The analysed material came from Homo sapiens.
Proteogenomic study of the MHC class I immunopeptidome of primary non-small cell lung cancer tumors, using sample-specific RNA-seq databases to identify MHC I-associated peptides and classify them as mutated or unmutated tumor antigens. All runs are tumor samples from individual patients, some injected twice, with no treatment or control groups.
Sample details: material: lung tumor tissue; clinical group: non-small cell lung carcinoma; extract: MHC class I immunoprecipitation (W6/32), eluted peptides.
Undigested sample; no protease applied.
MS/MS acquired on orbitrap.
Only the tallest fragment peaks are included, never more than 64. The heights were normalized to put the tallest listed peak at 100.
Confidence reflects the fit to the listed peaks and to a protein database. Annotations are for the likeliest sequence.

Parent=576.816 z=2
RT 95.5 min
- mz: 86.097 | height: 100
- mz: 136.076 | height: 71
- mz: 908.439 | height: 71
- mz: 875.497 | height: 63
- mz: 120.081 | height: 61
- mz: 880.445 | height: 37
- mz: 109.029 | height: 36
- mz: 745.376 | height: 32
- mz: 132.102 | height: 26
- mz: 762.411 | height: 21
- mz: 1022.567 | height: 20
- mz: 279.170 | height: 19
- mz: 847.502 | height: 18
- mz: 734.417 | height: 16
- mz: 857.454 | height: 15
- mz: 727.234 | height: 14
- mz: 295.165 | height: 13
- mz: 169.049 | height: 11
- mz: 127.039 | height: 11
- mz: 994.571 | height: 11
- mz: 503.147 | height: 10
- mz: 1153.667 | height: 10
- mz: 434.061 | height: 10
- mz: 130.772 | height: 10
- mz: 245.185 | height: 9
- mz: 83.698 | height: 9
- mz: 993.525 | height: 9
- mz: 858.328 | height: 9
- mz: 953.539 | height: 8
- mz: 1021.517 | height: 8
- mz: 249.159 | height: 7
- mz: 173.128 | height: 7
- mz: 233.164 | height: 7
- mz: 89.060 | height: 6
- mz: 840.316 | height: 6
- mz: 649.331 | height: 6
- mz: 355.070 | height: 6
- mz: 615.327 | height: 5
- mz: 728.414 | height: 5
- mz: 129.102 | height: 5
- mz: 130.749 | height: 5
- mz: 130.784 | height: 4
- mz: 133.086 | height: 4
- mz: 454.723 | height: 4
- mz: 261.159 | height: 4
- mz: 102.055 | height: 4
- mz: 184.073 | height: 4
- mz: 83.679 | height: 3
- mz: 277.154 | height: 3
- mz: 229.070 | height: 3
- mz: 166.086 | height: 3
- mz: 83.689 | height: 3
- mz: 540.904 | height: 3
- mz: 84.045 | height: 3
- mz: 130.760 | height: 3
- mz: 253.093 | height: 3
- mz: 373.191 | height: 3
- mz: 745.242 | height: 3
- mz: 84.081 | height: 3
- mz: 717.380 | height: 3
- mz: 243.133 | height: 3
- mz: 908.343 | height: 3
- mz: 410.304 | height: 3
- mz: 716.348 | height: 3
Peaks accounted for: 132.102 (y1 +L) | 245.185 (y2 +I) | 745.376 (b6) | 373.191 (b6^2) | 908.439 (b7 +Y) | 454.723 (b7^2) | 1021.517 (b8 +I) | 717.380 (a6) | 880.445 (a7) | 993.525 (a8) | 249.159 (int(YI-CO)) | 277.154 (int(YI)) | 86.097 (imm. L/I) | 120.081 (imm. F) | 136.076 (imm. Y)
Leading candidate: TRWPGFYIL 90%
Elemental formula: C58H81N13O12
Matched intensity: 50%
Taxon: Homo sapiens